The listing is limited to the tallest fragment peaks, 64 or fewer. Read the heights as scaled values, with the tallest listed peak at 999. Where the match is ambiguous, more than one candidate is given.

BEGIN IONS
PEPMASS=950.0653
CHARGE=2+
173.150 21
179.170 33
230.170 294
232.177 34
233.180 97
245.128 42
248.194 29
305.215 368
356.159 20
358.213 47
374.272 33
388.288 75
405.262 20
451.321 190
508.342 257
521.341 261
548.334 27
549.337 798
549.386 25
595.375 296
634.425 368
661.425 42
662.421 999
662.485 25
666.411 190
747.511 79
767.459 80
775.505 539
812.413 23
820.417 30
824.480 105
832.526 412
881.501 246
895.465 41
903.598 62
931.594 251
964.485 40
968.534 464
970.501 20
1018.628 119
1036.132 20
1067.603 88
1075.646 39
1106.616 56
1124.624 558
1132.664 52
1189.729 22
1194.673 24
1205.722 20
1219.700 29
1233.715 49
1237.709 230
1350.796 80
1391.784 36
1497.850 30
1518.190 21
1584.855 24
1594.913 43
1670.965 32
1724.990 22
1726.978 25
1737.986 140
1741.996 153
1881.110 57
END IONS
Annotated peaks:
| m/z | ion |
|---|---|
| 662.421 | b3 |
| 549.337 | b2 |
| 1124.624 | y10 |
| 775.505 | b4 |
| 968.534 | y8 |
| 832.526 | b5 |
| 634.425 | a3 |
| 305.215 | intact tag |
| 595.375 | y3 |
| 521.341 | a2 |
| 508.342 | y2 |
| 931.594 | b6 |
| 881.501 | y7 |
| 1237.709 | y11 |
| 666.411 | y4 |
| 451.321 | y1 |
| 1018.628 | b7 |
| 824.480 | y6 |
| 1067.603 | y9 |
| 1350.796 | y12 |
| 767.459 | y5 |
| 747.511 | a4 |
| 903.598 | a6 |
| 1106.616 | y10-H2O |
| 1132.664 | b9 |
| 1233.715 | b10 |
| 1075.646 | b8 |
| 1391.784 | b12 |
| 374.272 | a1 |
| 1497.850 | y13 |
| 1219.700 | y11-H2O |
| 1205.722 | a10 |
Shortlist:
* [TMTpro]-PFLIGVSGGTASGK[TMTpro] (0.99)
Calculated monoisotopic mass: 1898.1122 Da; Intensity explained: 82%; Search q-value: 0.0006; Measured neutral mass: 1898.116 Da; Residues whose order the peaks leave open: none

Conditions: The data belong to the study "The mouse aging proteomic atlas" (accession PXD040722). Taxonomy: Mus musculus. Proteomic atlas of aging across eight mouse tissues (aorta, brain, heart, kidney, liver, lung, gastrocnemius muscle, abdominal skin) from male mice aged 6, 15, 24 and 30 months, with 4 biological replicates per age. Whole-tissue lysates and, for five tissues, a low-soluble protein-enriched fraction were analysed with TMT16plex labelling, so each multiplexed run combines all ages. The sample: strain: C57BL/6J; genotype: wild type; mixed in run: ages 6, 15, 24 and 30 months. Enzymatic digestion was performed using trypsin. What were the spectra measured on? Orbitrap Fusion Lumos.